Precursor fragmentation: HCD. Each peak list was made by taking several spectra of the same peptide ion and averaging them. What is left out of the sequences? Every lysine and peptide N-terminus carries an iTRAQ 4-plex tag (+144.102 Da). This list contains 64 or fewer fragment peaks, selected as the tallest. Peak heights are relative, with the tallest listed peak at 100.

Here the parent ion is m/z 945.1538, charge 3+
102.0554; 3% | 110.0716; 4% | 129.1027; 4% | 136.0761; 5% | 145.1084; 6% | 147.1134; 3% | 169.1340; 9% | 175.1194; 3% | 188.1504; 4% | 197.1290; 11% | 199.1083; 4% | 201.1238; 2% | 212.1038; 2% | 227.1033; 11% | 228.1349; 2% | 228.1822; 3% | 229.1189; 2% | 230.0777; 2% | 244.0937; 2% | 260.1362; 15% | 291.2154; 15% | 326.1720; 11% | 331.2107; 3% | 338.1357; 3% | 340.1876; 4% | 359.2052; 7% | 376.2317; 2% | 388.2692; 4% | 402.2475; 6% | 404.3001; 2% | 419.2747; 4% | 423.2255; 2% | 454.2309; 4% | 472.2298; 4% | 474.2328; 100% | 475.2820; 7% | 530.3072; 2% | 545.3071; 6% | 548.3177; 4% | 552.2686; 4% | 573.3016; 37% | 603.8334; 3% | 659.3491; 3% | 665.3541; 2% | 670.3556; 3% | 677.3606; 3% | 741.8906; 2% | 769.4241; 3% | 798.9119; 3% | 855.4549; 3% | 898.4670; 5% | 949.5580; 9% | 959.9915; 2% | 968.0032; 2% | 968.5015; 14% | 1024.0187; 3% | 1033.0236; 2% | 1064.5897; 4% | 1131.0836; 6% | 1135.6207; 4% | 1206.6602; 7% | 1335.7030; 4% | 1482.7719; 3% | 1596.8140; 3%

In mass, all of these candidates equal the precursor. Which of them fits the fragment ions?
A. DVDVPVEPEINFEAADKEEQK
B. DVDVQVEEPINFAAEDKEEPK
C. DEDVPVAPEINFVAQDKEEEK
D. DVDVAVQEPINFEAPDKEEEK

Choose A, DVDVPVEPEINFEAADKEEQK. Matched b and y ions per candidate: 26 for A, 7 for B, 2 for C and 6 for D.

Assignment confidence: confident, 99%
Annotated peaks:
102.0554  imm. E
145.1084  intact tag
169.1340  int VP-CO
197.1290  int VP
199.1083  int EP-CO
201.1238  int VE-CO
227.1033  int EP
228.1349  int IN
229.1189  int VE
260.1362  b1
291.2154  y1
326.1720  int PVE
331.2107  a2
340.1876  int PEI
359.2052  b2
402.2475  y2-NH3
419.2747  y2
423.2255  int PVEP
454.2309  int PEIN
474.2328  b3
475.2820  y5(2+)
530.3072  y3-H2O
545.3071  a4
548.3177  y3
552.2686  int PVEPE
573.3016  b4
603.8334  y8(2+)
659.3491  y4-H2O
665.3541  int PVEPEI
670.3556  b5
677.3606  y4
741.8906  y10(2+)
769.4241  b6
798.9119  y11(2+)
855.4549  y12(2+)
898.4670  b7
949.5580  y5
959.9915  y14-NH3(2+)
968.5015  y14(2+)
1024.0187  y15-H2O(2+)
1033.0236  y15(2+)
1064.5897  y6
1131.0836  y17(2+)
1135.6207  y7
1206.6602  y8
1335.7030  y9
1482.7719  y10
1596.8140  y11